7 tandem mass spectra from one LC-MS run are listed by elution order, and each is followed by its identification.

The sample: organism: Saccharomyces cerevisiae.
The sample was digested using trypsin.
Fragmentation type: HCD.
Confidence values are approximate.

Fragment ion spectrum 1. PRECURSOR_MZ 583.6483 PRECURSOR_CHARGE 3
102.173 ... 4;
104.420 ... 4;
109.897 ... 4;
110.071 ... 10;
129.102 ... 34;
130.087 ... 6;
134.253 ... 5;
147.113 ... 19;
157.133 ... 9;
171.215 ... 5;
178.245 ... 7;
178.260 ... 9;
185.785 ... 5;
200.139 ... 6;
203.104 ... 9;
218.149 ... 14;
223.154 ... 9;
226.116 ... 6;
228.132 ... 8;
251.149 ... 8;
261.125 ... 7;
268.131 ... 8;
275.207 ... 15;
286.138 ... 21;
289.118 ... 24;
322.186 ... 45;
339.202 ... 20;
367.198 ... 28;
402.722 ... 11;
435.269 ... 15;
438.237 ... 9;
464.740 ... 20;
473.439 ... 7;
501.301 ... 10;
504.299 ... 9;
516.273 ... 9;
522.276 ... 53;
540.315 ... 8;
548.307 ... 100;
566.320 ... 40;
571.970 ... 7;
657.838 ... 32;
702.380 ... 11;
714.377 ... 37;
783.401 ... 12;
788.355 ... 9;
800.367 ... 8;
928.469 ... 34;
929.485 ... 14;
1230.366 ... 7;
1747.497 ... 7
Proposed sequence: ALHISGNKPESNPEKK 0.90
Theoretical neutral mass: 1747.9217 Da; Error: +0.8 ppm; Explained intensity: 45%; Order not shown by the fragments: A1-L2, S5-K8, P9-E10, S11-N12, P13-E14
Marked peaks: 110.071 [imm(H)]; 129.102 [y1-H2O]; 130.087 [y1-NH3]; 147.113 [y1]; 157.133 [a2]; 275.207 [y2]; 322.186 [b3]; 402.722 [b8-NH3++]; 435.269 [b4]; 464.740 [y8++]; 501.301 [y4]; 504.299 [b5-H2O]; 522.276 [y14+++]; 657.838 [y12++]; 702.380 [y6]; 714.377 [y13++]; 928.469 [y8]

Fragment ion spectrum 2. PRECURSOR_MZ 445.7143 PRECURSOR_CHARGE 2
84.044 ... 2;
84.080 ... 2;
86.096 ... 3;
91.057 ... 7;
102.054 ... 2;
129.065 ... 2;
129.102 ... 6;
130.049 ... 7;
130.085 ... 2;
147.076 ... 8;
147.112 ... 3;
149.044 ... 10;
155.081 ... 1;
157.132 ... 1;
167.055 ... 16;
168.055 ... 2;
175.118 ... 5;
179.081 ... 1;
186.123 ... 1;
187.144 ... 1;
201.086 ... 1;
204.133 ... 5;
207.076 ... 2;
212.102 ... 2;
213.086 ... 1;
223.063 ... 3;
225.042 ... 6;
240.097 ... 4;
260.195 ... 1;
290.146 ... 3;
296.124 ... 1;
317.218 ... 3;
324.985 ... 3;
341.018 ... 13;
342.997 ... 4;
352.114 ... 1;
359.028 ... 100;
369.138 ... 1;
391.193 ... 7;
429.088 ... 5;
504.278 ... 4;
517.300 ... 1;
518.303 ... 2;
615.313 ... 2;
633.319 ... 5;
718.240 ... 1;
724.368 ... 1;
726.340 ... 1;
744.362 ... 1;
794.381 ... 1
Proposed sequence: EQELTDR 0.90
Theoretical neutral mass: 889.4141 Da; Error: -0.1 ppm; Explained intensity: 14%; Order not shown by the fragments: E1-Q2
Marked peaks: 84.044 [imm(E-H2O)]; 86.096 [imm(L/I)]; 102.054 [a1]; 175.118 [y1]; 240.097 [b2-H2O]; 290.146 [y2]; 369.138 [b3-H2O]; 391.193 [y3]; 504.278 [y4]; 615.313 [y5-H2O]; 633.319 [y5]

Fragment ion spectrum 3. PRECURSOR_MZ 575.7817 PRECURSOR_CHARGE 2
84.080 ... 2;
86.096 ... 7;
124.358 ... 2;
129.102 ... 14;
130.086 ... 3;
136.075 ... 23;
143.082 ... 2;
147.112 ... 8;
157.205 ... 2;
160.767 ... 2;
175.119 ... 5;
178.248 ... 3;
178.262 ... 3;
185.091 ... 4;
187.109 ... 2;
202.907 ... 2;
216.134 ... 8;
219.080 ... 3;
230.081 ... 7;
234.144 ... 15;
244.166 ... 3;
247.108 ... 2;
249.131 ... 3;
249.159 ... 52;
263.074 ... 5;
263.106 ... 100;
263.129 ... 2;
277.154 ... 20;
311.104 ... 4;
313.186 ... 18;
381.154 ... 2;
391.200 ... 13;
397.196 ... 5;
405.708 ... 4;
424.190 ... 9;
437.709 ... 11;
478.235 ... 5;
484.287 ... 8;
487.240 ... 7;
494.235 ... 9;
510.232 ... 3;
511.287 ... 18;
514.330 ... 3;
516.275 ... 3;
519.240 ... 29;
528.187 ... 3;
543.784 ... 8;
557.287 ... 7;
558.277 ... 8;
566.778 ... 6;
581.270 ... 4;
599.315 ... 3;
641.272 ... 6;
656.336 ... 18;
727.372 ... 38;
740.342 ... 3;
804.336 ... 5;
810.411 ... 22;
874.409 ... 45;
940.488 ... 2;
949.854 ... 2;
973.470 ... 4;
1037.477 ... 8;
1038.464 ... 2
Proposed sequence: LYM[+15.9949]AGDHISK 0.99
Theoretical neutral mass: 1149.5488 Da; Error: +0.0 ppm; Explained intensity: 60%; Order not shown by the fragments: none
Marked peaks: 84.080 [imm(K-NH3)]; 86.096 [imm(L/I)]; 129.102 [y1-H2O]; 130.086 [y1-NH3]; 136.075 [imm(Y)]; 147.112 [y1]; 216.134 [y2-H2O]; 219.080 [internal-M[+15.9949]A]; 234.144 [y2]; 249.159 [a2]; 277.154 [b2]; 311.104 [internal-YM[+15.9949]]; 381.154 [internal-AGDH]; 405.708 [y8-CH4SO++]; 424.190 [b3]; 437.709 [y8++]; 484.287 [y4]; 487.240 [y9-CH4SO++]; 510.232 [y9-H2O++]; 519.240 [y9++]; 543.784 [p-CH4SO++]; 566.778 [p-H2O++]; 599.315 [y5]; 656.336 [y6]; 727.372 [y7]; 804.336 [b7]; 810.411 [y8-CH4SO]; 874.409 [y8]; 973.470 [y9-CH4SO]; 1037.477 [y9]

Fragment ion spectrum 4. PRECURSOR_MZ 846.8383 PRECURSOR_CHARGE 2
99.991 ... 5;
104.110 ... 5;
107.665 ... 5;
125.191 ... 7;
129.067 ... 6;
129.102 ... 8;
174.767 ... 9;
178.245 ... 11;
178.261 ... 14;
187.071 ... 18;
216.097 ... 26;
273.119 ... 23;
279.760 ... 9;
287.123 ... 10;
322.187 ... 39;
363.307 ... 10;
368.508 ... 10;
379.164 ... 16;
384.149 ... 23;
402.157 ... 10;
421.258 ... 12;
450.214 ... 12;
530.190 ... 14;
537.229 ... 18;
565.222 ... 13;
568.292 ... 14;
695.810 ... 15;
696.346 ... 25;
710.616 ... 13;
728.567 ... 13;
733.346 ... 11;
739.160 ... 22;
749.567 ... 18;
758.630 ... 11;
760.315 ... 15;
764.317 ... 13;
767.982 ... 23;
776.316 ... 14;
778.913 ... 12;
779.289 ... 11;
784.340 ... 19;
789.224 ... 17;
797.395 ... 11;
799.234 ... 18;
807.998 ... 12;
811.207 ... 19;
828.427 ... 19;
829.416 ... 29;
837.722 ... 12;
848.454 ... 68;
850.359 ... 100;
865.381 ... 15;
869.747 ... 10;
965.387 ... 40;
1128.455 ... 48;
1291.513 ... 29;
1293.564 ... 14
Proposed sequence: ADSQYYDPC[+71.0371]EESSK 0.90
Marked peaks: 129.102 [y1-H2O]; 187.071 [b2]; 384.149 [b4-H2O]; 402.157 [b4]; 450.214 [y4]; 530.190 [internal-PC[+71.0371]EE]; 537.229 [a5]; 565.222 [b5]; 850.359 [y7]; 965.387 [y8]; 1128.455 [y9]; 1291.513 [y10]

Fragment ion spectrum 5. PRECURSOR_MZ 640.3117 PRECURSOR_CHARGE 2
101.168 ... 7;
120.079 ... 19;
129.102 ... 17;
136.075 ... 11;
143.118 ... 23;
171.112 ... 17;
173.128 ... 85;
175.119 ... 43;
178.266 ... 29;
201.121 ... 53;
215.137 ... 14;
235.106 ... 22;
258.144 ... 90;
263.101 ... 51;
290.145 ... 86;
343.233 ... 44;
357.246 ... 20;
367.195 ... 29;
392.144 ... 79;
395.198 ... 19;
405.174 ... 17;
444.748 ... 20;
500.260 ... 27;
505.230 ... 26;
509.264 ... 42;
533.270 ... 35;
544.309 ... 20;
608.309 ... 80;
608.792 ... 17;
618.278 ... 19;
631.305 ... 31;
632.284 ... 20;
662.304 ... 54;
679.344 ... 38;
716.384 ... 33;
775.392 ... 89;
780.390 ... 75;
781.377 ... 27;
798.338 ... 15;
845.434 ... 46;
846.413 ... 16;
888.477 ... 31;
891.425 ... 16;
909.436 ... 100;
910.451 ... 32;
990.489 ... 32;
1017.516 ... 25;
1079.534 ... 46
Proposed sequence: LFEDLKEDDR 0.99
Theoretical neutral mass: 1278.6092 Da; Error: -0.3 ppm; Explained intensity: 27%; Order not shown by the fragments: L1-D4, K6-E7
Marked peaks: 120.079 [imm(F)]; 175.119 [y1]; 290.145 [y2]; 392.144 [internal-FED]; 405.174 [y3]; 505.230 [b4]; 631.305 [p-H2O++]; 662.304 [y5]; 775.392 [y6]; 990.489 [b8]

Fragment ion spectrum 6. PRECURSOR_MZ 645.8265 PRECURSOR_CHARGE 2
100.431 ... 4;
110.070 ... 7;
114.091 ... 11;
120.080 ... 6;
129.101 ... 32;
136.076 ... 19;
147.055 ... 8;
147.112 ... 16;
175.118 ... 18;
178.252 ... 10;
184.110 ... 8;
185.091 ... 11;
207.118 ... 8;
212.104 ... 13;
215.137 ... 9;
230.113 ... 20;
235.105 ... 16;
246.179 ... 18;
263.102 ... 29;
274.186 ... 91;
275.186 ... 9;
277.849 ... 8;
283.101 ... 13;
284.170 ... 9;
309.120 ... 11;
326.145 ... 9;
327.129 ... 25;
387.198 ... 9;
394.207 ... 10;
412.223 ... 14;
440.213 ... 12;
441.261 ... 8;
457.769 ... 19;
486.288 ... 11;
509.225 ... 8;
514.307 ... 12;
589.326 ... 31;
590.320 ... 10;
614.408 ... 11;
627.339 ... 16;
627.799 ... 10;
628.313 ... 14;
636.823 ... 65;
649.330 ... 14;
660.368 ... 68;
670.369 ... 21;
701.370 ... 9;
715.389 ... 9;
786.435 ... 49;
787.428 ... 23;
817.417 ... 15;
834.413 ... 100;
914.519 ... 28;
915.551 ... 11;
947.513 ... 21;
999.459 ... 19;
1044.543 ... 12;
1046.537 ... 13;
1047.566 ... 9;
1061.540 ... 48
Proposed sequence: QTNLC[+71.0371]ASLDVR 0.90
Marked peaks: 175.118 [y1]; 212.104 [b2-H2O]; 230.113 [b2]; 274.186 [y2]; 326.145 [b3-H2O]; 327.129 [b3-NH3]; 440.213 [b4-NH3]; 589.326 [y5]; 636.823 [p-H2O++]; 660.368 [y6]; 834.413 [y7]; 999.459 [b9-H2O]; 1061.540 [y9]

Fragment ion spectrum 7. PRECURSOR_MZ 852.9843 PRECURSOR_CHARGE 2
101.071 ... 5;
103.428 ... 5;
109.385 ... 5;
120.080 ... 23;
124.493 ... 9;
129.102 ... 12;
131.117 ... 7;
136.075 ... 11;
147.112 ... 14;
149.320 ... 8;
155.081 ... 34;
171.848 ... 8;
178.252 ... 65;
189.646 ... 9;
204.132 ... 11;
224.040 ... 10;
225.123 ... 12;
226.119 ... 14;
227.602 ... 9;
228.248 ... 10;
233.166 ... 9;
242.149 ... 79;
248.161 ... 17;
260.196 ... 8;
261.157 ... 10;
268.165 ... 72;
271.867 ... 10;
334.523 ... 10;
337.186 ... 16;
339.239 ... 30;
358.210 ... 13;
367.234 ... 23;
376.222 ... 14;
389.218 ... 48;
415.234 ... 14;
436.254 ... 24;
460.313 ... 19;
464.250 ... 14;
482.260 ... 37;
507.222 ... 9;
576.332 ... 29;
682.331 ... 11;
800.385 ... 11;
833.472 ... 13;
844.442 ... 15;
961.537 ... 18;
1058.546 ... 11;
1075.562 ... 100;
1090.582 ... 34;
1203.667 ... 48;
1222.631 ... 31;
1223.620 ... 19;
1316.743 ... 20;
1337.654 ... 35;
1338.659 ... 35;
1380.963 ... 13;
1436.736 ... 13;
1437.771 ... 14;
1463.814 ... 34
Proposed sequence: IQFILEQMELSILK 0.99
Theoretical neutral mass: 1703.9532 Da; Error: +0.5 ppm; Explained intensity: 31%; Order not shown by the fragments: I1-Q2, M8-L10, S11-I12
Marked peaks: 101.071 [imm(Q)]; 120.080 [imm(F)]; 129.102 [y1-H2O]; 147.112 [y1]; 225.123 [b2-NH3]; 242.149 [b2]; 260.196 [y2]; 389.218 [b3]; 460.313 [y4]; 833.472 [y7]; 961.537 [y8]; 1090.582 [y9]; 1203.667 [y10]; 1316.743 [y11]; 1463.814 [y12]